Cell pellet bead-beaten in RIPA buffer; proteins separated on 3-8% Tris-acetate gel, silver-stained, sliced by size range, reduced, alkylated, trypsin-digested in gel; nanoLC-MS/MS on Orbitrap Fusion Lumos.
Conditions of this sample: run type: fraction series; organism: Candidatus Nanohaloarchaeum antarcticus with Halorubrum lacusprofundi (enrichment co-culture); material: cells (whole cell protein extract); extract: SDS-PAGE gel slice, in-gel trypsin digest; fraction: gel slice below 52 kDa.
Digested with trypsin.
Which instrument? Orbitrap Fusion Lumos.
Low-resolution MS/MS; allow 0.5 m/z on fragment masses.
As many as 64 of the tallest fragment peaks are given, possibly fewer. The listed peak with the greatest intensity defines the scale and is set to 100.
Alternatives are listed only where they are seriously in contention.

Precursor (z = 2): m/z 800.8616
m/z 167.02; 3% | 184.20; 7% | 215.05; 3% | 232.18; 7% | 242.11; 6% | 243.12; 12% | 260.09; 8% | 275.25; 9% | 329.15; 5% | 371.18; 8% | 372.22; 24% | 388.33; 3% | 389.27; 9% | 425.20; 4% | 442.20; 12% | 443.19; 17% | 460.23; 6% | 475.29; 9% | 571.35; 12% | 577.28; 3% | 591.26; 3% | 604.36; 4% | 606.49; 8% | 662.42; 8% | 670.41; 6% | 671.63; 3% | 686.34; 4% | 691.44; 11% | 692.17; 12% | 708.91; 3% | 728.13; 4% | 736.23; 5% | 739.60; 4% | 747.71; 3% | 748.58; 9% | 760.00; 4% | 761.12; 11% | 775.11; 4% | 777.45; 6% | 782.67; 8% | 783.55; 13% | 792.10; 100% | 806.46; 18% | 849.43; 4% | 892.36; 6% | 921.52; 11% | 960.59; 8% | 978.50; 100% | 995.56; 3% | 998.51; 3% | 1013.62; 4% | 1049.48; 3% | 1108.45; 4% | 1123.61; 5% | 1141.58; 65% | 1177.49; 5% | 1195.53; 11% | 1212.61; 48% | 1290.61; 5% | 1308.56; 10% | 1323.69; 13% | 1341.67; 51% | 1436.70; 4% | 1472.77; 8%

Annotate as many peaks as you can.
275.25 [y2]; 388.33 [y3]; 475.29 [y4]; 604.36 [y5]; 691.44 [y6]; 806.46 [y7]; 921.52 [y8]; 978.50 [y9]; 1141.58 [y10]; 571.35 [y10++]; 1212.61 [y11]; 1341.67 [y12]; 1472.77 [y13]; 260.09 [b2]; 389.27 [b3]; 460.23 [b4]; 960.59 [y9-H2O]; 1123.61 [y10-H2O]; 1323.69 [y12-H2O]; 242.11 [b2-H2O]; 243.12 [b2-NH3]; 371.18 [b3-H2O]; 372.22 [b3-NH3]; 442.20 [b4-H2O]; 443.19 [b4-NH3]; 777.45 [b7-H2O]; 892.36 [b8-H2O]; 1108.45 [b10-H2O]; 1308.56 [b12-H2O]; 1436.70 [b13-H2O]; 232.18 [a2]; 1195.53 [b11-H2O or y11-NH3]; 792.10 [parent-H2O++]

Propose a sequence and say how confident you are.
QMEAYGDDSESIKK
Posterior probability: 0.99

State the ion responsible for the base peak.
The identity of the m/z 792.10 peak is parent-H2O++: the whole peptide after loss of water.

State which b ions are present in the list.
b2, b3 and b4.